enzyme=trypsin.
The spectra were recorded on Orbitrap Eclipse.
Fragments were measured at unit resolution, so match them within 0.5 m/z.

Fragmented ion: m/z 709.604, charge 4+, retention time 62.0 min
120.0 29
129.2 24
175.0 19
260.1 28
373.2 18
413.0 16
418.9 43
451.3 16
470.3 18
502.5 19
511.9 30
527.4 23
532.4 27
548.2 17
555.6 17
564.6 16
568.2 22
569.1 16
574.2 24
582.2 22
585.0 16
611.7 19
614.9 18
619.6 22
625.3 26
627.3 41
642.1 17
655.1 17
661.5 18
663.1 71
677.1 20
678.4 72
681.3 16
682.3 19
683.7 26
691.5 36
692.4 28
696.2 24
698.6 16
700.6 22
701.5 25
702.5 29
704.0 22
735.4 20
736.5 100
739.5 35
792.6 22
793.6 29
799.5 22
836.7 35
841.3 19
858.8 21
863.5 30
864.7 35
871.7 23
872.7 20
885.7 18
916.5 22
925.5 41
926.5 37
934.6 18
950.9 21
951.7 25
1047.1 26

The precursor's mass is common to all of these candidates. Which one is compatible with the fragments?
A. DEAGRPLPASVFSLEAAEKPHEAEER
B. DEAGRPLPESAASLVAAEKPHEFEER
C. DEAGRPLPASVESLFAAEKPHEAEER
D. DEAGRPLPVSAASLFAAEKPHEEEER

Option D: DEAGRPLPVSAASLFAAEKPHEEEER. Compare the matched b and y ions: 11 for A, 7 for B, 11 for C and 16 for D.

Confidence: 99%
Interpreted peaks: 120.0 [Imm-F], 373.2 [b4], 418.9 [b8++], 511.9 [b10++], 527.4 [y8++], 627.3 [y10++], 663.1 [y11++], 691.5 [y5], 736.5 [y12++], 739.5 [b7], 836.7 [y14++], 864.7 [y24+++], 925.5 [y7]